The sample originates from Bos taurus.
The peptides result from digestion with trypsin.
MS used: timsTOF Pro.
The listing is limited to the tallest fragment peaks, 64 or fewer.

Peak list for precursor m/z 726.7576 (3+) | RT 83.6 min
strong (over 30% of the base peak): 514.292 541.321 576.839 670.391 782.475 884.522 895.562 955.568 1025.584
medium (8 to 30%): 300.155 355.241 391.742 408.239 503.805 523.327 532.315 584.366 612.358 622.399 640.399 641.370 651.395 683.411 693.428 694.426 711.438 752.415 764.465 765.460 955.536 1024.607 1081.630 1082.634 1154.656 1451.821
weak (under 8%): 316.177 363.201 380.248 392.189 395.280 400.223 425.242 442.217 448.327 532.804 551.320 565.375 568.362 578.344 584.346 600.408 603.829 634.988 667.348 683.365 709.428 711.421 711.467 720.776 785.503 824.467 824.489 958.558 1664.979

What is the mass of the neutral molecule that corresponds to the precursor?
2177.251 Da, from (m/z − 1.00728) × 3.

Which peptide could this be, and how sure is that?
* QLSIVVAALEGAAATLRPVADL [firm, 99%]

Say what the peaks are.
300.155 -> y_3-18 | 425.242 -> b_4-17 | 514.292 -> y_5 | 523.327 -> b_5-18 | 622.399 -> b_6-18 | 640.399 -> b_6 | 670.391 -> y_6 | 693.428 -> b_7-18 | 694.426 -> b_7-17 | 711.438 -> b_7 | 764.465 -> b_8-18 | 765.460 -> b_8-17 | 782.475 -> b_8 | 824.467 -> b_17-17^2+ | 884.522 -> y_8 | 895.562 -> b_9 | 955.568 -> y_9 | 1024.607 -> b_10 | 1025.584 -> y_21^2+ | 1081.630 -> b_11 | 1154.656 -> y_12 | 1664.979 -> b_17